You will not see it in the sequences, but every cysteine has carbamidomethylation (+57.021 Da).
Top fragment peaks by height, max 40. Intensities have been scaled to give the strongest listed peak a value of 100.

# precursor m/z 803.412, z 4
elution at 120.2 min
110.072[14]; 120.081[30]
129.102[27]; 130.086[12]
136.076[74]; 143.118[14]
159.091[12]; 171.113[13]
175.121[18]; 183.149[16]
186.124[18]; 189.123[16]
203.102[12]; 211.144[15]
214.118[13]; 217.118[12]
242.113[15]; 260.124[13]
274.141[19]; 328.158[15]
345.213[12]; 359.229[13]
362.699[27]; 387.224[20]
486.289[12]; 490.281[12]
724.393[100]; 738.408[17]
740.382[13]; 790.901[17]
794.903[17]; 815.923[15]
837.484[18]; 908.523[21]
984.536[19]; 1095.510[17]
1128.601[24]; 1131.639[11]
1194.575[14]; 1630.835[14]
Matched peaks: no assignments
Likeliest peptide: no confident match
Precursor neutral mass: 3209.619 Da

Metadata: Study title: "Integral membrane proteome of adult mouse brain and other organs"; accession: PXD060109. Sample from Mus musculus. The proteins underwent trypsin digestion.